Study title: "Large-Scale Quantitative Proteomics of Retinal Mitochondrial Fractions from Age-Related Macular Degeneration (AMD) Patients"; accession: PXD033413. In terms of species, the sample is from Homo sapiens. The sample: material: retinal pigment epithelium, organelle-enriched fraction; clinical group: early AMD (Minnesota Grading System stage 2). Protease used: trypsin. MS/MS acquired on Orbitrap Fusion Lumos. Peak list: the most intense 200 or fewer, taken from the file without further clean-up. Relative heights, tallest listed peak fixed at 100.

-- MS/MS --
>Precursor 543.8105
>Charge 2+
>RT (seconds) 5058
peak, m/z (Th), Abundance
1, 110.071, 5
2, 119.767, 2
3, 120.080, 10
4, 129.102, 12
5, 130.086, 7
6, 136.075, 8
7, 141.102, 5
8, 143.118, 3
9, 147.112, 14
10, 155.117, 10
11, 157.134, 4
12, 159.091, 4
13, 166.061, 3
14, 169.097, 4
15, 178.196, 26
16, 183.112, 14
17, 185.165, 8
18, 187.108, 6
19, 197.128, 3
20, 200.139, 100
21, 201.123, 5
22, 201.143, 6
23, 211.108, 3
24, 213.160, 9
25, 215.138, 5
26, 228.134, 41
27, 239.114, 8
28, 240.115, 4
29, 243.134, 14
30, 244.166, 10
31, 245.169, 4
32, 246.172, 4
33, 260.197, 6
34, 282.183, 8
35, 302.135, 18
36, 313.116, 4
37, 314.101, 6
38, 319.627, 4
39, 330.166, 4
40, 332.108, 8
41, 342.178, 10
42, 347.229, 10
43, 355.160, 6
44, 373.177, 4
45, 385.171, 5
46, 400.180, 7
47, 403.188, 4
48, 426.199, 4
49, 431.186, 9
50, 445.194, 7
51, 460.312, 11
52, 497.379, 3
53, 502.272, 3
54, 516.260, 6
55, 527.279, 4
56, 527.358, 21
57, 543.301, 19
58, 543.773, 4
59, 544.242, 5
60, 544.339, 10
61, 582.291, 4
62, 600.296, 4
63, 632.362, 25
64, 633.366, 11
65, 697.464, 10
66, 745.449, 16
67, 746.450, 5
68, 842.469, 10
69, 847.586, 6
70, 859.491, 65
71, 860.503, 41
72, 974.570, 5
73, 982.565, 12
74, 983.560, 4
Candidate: NINIGDISIK (prob. 0.99)
Calculated mass: 1085.6081 Da; Precursor error: -1.5 ppm; Bond coverage: 7 of 9; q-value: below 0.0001; Taxon: Homo sapiens; Neutral mass: 1085.606 Da
Labelled peaks:
y1-H2O 129.10
y1-NH3 130.09
y1 147.11
internal-IS-H2O 183.11
a2 200.14
internal-IS 201.12
a2 isotope 201.14
b2-NH3 211.11
b2 228.13
y2 260.20
b3 342.18
y3 347.23
y4 460.31
y6 632.36
y6 isotope 633.37
y7 745.45
y7 isotope 746.45
y8-NH3 842.47
y8 859.49